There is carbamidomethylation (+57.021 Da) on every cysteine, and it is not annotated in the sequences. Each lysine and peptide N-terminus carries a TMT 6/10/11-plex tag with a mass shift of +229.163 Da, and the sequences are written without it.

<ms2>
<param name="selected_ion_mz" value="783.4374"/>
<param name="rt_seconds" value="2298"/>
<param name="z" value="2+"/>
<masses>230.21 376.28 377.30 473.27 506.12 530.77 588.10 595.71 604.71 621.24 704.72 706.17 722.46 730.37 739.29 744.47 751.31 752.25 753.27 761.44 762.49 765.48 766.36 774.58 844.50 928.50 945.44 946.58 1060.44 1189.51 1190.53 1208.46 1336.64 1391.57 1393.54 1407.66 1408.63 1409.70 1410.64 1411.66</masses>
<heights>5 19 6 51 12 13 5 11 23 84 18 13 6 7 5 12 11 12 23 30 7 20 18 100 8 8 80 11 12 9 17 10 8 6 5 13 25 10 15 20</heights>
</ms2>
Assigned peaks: 376.28 is y1, 730.37 is y4, 844.50 is y6, 945.44 is y7, 473.27 is y7++, 1060.44 is y8, 530.77 is y8++, 1189.51 is y9, 506.12 is b2, 621.24 is b3, 722.46 is b4, 1190.53 is b9, 928.50 is y7-NH3, 761.44 is b5-H2O, 751.31 is a5, 595.71 is b9++ or y9++, 774.58 is p-H2O++, 762.49 is b5-H2O 13C, 946.58 is y7 13C
Call: FEDTGGPTRK 99%
Calculated monoisotopic mass: 1564.8615 Da
Precursor error: -0.8 ppm
Matched intensity: 64%
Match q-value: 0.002
From protein: PiggyBac transposable element-derived protein 5 (Pgbd5, D3YZI9)

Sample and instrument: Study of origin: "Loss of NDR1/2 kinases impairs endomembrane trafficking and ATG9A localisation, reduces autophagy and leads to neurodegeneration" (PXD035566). Organism(s): Mus musculus. Sample conditions: strain: C57BL/6J background; material: hippocampus; time: postnatal day 20; extract: total proteome (phospho-enrichment flow-through), high-pH reversed-phase fraction; tmt mix: 5 control and 5 Ndr1/2 double knockout hippocampi; fraction: high-pH fraction 4. Enzyme: trypsin. MS instrument: Orbitrap Eclipse | fragmentation: CID. Fragments were measured at unit resolution, so match them within 0.5 m/z.